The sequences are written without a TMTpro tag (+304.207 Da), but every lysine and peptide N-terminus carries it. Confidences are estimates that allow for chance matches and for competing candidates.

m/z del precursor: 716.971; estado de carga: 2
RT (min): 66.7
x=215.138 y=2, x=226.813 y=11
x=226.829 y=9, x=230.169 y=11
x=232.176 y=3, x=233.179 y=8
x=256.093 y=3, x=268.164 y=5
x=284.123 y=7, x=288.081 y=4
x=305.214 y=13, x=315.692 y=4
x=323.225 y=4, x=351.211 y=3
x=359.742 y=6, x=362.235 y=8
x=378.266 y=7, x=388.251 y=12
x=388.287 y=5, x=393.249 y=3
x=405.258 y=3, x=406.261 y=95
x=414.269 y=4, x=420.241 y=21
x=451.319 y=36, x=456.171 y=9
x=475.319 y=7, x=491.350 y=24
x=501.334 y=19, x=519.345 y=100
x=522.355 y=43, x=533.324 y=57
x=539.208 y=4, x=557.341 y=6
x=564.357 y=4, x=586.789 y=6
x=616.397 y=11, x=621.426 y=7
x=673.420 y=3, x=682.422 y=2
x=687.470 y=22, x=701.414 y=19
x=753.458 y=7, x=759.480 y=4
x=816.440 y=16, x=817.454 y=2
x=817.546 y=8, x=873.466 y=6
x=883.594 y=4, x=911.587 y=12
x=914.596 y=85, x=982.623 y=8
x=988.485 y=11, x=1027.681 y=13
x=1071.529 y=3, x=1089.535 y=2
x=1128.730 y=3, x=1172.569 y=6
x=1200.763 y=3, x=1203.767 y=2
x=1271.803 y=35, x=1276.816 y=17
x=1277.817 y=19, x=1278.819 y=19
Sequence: TIPVPVAK 0.99
PTMs: only the fixed ones
Elemental formula: C55[13C]14H119N11[15N]4O16
Share of listed intensity explained: 54%
Protein's organism: Bdellovibrio bacteriovorus
Fragment ions:
b2 519.35
b1 406.26
y6 914.60
y2 522.36
y1 451.32
a2 491.35
b2-H2O 501.33
y7 1027.68
intact tag 305.21
b6 911.59
b3 616.40
y5 817.55
b7 982.62
a1 378.27
y3 621.43
y4^2+ 359.74
internal-PVA 268.16
a6 883.59
internal-PVPV 393.25

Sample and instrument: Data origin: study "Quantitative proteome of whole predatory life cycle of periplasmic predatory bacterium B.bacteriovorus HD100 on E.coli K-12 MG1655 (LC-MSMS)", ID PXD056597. The sample was obtained from Bdellovibrio bacteriovorus HD100. The sample: strain: HD100 and K-12 MG1655; material: cell pellet; genotype: wild type; medium: Ca/HEPES buffer. Protease: trypsin. Tandem mass spectra were obtained on Orbitrap Fusion Lumos.